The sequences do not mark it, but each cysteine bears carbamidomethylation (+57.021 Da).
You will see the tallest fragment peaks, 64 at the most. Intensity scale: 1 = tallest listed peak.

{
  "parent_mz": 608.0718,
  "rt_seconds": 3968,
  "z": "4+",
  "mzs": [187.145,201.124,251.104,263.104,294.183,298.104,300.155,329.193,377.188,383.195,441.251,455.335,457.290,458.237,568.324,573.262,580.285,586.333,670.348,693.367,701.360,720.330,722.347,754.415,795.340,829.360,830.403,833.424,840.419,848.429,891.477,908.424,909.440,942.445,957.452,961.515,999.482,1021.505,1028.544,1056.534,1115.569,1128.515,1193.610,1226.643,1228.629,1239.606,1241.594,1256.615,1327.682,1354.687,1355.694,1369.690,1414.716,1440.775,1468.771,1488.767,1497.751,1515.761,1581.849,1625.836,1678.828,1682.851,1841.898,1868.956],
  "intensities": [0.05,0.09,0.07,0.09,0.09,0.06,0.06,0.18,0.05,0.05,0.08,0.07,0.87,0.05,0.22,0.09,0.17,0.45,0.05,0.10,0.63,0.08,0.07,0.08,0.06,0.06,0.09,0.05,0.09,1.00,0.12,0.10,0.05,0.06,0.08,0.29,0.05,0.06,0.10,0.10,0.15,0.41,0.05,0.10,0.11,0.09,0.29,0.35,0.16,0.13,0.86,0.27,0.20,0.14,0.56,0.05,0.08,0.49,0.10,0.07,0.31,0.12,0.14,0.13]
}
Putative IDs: {"VKGYIWGHDLGELLFDEPGRK": "near certain, 99%"}
Modified residues: none; Elemental formula: C113H169N29O31; Precursor mass error: +1.7 ppm; Matched intensity: 53%; Protein: Protein N-terminal and lysine N-methyltransferase EFM7 (EFM7, Q5A013); Position in protein: 138-158; Precursor neutral mass: 2428.258 Da; Residues the ladder does not order: V1-I5, L10-G11, P18-K21
What each peak is: internal FD at 263.104 | internal LGE at 300.155 | y4 at 457.290 | y5-H2O at 568.324 | y5 at 586.333 | y6 at 701.360 | y15-NH3++ at 833.424 | y7 at 848.429 | y8 at 961.515 | b9 at 1056.534 | b11 at 1226.643 | a12 at 1327.682 | b12 at 1355.694 | a13 at 1440.775 | b13 at 1468.771 | y13 at 1488.767 | b14 at 1581.849 | y14 at 1625.836 | y15 at 1682.851 | y16 at 1868.956
Apparently also in the isolation window: GVEADLYYTGELSHHEALFFK, charge 4, m/z 607.30; its peaks: y2 at 294.183 | y3 at 441.251 | y6 at 754.415 | y7 at 891.477 | y9 at 1115.569 | y12 at 1414.716 | y13 at 1515.761 | y14 at 1678.828 | y15 at 1841.898

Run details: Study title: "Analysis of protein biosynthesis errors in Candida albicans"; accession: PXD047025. Species of origin: Candida albicans. The sample: strain: T0; genotype: wild type; material: cells; medium: YPD; time: exponential phase (OD 1.0-1.5). The sample was digested using trypsin. Instrument for these spectra: Q Exactive.